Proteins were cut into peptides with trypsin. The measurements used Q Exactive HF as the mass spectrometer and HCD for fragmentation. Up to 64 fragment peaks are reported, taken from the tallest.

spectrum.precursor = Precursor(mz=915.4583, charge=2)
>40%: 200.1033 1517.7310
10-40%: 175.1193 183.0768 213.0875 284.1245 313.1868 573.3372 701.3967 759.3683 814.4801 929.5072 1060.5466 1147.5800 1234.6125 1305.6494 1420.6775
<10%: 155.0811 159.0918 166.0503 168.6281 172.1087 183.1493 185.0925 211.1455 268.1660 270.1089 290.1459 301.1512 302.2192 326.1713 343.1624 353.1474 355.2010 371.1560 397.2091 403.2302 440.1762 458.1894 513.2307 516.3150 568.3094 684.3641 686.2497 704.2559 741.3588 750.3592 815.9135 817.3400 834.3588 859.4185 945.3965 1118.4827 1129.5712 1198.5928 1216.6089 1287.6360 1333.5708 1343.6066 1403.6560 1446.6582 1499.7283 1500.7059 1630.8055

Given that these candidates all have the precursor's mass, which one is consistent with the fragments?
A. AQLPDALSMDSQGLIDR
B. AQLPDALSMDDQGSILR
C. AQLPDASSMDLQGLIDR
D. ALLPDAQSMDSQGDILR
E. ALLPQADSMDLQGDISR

C, peptide AQLPDASSMDLQGLIDR.

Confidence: firm, 99%
Peak labels: [(175.1193, "y1"), (290.1459, "y2"), (403.2302, "y3"), (516.3150, "y4"), (573.3372, "y5"), (701.3967, "y6"), (814.4801, "y7"), (929.5072, "y8"), (1060.5466, "y9"), (1147.5800, "y10"), (1234.6125, "y11"), (1305.6494, "y12"), (1420.6775, "y13"), (1517.7310, "y14"), (759.3683, "y14^2"), (1630.8055, "y15"), (815.9135, "y15^2"), (200.1033, "b2"), (313.1868, "b3"), (684.3641, "y6-17"), (1129.5712, "y10-18"), (1216.6089, "y11-18"), (1287.6360, "y12-18"), (1403.6560, "y13-17"), (1499.7283, "y14-18"), (1500.7059, "y14-17"), (750.3592, "y14-18^2"), (183.0768, "b2-17"), (172.1087, "a2"), (183.1493, "internal LP-28"), (185.0925, "internal PD-28"), (211.1455, "internal LP"), (213.0875, "internal PD"), (284.1245, "internal PDA"), (326.1713, "internal LPD"), (371.1560, "internal PDAS"), (397.2091, "internal LPDA"), (458.1894, "internal PDASS")]